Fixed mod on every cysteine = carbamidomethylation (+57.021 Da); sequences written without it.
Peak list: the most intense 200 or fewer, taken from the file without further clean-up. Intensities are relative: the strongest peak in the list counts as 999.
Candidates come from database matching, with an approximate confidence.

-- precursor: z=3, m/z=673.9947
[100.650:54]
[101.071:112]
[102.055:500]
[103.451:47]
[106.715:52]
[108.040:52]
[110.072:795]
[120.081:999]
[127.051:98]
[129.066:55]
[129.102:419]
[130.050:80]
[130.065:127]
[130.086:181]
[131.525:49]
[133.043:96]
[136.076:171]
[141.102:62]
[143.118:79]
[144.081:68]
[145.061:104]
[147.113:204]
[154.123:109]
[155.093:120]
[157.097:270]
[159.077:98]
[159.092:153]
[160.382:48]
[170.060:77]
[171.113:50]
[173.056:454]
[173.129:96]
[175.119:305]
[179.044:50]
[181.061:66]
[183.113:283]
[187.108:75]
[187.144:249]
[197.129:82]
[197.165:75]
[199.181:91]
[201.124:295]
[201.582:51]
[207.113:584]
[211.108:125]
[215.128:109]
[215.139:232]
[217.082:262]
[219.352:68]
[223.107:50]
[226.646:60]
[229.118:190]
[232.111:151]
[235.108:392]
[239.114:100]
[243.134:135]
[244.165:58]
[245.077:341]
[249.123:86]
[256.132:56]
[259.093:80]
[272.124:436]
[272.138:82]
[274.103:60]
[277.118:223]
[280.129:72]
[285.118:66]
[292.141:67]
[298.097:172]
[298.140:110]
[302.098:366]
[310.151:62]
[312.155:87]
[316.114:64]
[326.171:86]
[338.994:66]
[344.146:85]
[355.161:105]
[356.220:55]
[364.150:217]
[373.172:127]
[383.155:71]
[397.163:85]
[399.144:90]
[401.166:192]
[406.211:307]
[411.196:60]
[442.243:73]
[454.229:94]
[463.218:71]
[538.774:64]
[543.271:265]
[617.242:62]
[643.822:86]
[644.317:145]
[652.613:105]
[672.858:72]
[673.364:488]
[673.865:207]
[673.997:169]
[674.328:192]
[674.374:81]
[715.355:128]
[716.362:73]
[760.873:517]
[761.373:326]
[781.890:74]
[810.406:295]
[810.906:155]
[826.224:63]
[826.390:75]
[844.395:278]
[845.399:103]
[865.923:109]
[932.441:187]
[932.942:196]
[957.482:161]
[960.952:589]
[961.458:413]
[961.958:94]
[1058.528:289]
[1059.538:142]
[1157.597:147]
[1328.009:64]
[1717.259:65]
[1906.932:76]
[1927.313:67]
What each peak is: 147.113 y1 +K, 406.211 y3 +CV, 543.271 y4 +H, 272.138 y4^2, 644.317 y5 +T, 715.355 y6 +A, 844.395 y7 +E, 957.482 y8 +L, 1058.528 y9 +T, 1157.597 y10 +V, 643.822 y11^2 +E, 760.873 y13^2 +SF, 810.406 y14^2 +V, 932.441 y16^2 +DE, 960.952 y17^2 +G, 157.097 b2 +VG, 272.124 b3 +D, 401.166 b4 +E, 130.086 y1-NH3, 826.390 y7-H2O, 865.923 y15-H2O^2, 383.155 b4-H2O, 129.102 a2, 373.172 a4, 673.997 precursor^3, 145.061 int. GD-CO, 173.056 int. GD, 173.129 int. VT-CO, 183.113 int. VT-H2O, 187.108 int. VS, 187.144 int. TL-CO, 197.129 int. TL-H2O, 201.124 int. VT, 207.113 int. SF-CO, 211.108 int. EV-H2O, 215.139 int. TL, 217.082 int. DE-CO, 229.118 int. EV, 235.108 int. SF, 239.114 int. TH, 243.134 int. LE, 245.077 int. DE, 249.123 int. FE-CO, 277.118 int. FE, 292.141 int. ATH-H2O, 298.097 int. HC, 302.098 int. GDE, 310.151 int. ATH, 344.146 int. DEV, 364.150 int. SFE, 397.163 int. HCV, 399.144 int. THC, 463.218 int. EVSF, 102.055 Imm-E, 110.072 Imm-H, 120.081 Imm-F, 133.043 Imm-C(cam), 674.328 precursor^3 M+1, 716.362 y6 M+1, 761.373 y13^2 M+1, 810.906 y14^2 M+1, 845.399 y7 M+1, 932.942 y16^2 M+1, 961.458 y17^2 M+1, 961.958 y17^2 M+2, 1059.538 y9 M+1
Candidate: VGDEVSFEVTLEATHCVK, 99%
Modifications: only the fixed ones
Formula: C87H138N22O31S
Error: +0.2 ppm
Intensity explained: 74%
Backbone bonds with an ion: 15 of 17
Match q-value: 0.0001
Protein match: Integrin beta (bma-pat-3, A0A0K0JT35)
Protein positions: 437-454
Species: Brugia malayi
Measured neutral mass: 2018.962 Da

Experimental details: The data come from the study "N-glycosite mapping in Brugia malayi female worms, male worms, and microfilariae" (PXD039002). This sample is of Brugia malayi origin. Conditions of this sample: material: whole worms; time: adult male; treatment: PNGase F deglycosylation in 18O water; extract: total tryptic peptides (no enrichment). Digestion enzyme: trypsin. The measurements were made on Q Exactive.